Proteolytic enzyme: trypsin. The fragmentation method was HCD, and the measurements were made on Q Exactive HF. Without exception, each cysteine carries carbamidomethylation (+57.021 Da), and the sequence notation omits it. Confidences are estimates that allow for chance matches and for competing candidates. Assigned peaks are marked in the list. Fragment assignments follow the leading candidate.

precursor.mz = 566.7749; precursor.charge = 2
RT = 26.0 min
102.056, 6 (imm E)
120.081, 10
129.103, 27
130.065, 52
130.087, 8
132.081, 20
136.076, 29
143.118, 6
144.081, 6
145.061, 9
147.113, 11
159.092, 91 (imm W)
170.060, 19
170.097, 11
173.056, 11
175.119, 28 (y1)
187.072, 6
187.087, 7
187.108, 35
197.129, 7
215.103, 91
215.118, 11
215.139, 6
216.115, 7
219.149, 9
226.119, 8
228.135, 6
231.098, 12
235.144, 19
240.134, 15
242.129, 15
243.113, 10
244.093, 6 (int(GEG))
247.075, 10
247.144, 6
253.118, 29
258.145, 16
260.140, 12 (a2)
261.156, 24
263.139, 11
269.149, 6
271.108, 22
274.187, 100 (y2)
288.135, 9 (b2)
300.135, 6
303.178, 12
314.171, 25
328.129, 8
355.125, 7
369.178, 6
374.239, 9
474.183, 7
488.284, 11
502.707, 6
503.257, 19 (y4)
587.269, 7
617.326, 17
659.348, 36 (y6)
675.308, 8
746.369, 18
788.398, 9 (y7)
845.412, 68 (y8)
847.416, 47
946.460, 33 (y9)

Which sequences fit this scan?
WTGEGVNDVR - 99%

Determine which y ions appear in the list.
y1, y2, y4, y6, y7, y8 and y9.

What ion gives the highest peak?
The ion y2 gives the peak at m/z 274.187; it corresponds to the last 2 residues (VR), charge 1+.